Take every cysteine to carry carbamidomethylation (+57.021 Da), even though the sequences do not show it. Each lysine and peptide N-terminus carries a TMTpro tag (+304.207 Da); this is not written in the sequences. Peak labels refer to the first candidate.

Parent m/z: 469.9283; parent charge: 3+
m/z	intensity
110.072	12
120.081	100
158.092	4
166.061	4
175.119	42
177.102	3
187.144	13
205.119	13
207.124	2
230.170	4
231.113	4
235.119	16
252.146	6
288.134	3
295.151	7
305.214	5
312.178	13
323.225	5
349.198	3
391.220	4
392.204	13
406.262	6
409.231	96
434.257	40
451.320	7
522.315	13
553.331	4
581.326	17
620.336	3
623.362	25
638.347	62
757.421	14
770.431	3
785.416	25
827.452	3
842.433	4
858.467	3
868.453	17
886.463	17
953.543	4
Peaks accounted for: {"y1 +R": 175.12, "y2 +H": 312.18, "y3 +P": 409.23, "y3++": 205.12, "y4 +I": 522.32, "y5 +T": 623.36, "y6 +F": 770.43, "y7 +G": 827.45, "b1 +E": 434.26, "b2 +F": 581.33, "b3 +G": 638.35, "b4 +F": 785.42, "b5 +T": 886.46, "y1-NH3": 158.09, "y2-NH3": 295.15, "y3-H2O": 391.22, "y3-NH3": 392.20, "b3-H2O": 620.34, "b5-H2O": 868.45, "a1": 406.26, "a2": 553.33, "a4": 757.42, "a5": 858.47, "internal PH-CO": 207.12, "internal PH": 235.12, "H immonium": 110.07, "F immonium": 120.08, "intact tag": 305.21}
ID: EFGFTIPHR
Match probability: 99%
PTMs: only the fixed ones
Molecular formula: C60[13C]7H99N15[15N]2O16
Calculated monoisotopic mass: 1406.7631 Da
Precursor mass error: -0.0 ppm
Explained intensity: 91%
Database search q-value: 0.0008
From protein: 5-oxoprolinase (OPLAH, A0A9F2REM7)
Neutral mass: 1406.763 Da
Residues the ladder does not order: none

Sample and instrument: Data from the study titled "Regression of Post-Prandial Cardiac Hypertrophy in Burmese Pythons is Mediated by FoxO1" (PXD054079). The biological source of the sample is Python bivittatus. The peptides result from digestion with trypsin. Spectra from Q Exactive HF-X. Peaks come from MaxQuant's processed lists, in which most multiply charged fragments are given as 1+.